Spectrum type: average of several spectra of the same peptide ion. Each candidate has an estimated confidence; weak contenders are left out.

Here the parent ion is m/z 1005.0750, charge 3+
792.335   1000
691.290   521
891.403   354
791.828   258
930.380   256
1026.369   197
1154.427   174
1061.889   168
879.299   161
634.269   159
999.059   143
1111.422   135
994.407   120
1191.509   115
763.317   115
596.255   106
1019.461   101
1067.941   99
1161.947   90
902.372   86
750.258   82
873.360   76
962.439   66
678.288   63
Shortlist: {"GFSGDN[+0.9840]GNEFQGGYGGGGYGDGAVTGGSEGER": 0.75, "GFSGDNGN[+0.9840]EFQGGYGGGGYGDGAVTGGSEGER": 0.15}
The doubt is over which residue is modified.
Ions assigned (top candidate): y6 at 634.269, y7 at 691.290, y8 at 792.335, y9 at 891.403, y10 at 962.439, y11 at 1019.461, y13 at 1191.509, y13++ at 596.255, y17++ at 763.317, y18++ at 791.828, y19++ at 873.360, y21++ at 930.380, y22++ at 994.407, y23++ at 1067.941, b8 at 750.258, b9 at 879.299, b10 at 1026.369, b11 at 1154.427, p-H2O+++ at 999.059

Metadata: Organism(s): Zea mays. The fragments were produced by CID.